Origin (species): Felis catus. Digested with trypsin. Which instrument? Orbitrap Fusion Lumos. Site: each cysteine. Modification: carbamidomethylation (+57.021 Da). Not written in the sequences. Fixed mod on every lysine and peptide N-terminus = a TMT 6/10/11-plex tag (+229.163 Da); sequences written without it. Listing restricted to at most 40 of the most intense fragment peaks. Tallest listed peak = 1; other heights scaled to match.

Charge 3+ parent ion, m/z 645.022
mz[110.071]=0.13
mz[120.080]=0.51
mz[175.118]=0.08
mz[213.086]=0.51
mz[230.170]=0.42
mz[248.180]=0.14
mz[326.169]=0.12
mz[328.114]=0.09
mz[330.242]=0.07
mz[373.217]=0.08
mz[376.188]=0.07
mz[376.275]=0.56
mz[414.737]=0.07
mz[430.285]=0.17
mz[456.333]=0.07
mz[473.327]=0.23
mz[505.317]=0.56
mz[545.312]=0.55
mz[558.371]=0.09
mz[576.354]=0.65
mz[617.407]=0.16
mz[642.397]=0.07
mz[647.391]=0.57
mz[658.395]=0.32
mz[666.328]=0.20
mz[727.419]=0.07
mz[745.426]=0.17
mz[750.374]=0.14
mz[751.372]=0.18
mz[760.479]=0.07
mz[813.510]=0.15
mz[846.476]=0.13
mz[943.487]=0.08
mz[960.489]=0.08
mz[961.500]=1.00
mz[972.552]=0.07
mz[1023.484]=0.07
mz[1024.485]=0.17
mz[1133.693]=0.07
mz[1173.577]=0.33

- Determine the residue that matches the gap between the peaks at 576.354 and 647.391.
  Peak-to-peak difference 71.037; matches alanine (A), residue mass 71.037.

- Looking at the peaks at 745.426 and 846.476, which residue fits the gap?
  Gap 101.050: threonine (T), residue mass 101.048.

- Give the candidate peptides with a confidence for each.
  SLDLSTDPDLAAEK - 0.99

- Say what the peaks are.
  376.28  y1
505.32  y2
576.35  y3
647.39  y4
760.48  y5
972.55  y7
430.29  b2
545.31  b3
658.40  b4
745.43  b5
846.48  b6
961.50  b7
1173.58  b9
727.42  b5-H2O
943.49  b7-H2O
213.09  DP internal
326.17  PDL internal
328.11  DPD internal
230.17  intact tag

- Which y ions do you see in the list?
  y1, y2, y3, y4, y5 and y7.

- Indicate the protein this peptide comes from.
  Angiotensinogen (AGT, A0ABI7XUA2), residues 229 to 242.

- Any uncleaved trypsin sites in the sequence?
  Missed cleavages: none.

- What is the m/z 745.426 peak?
  m/z 745.426 is labelled b5, which refers to the first 5 residues (SLDLS), charge 1+.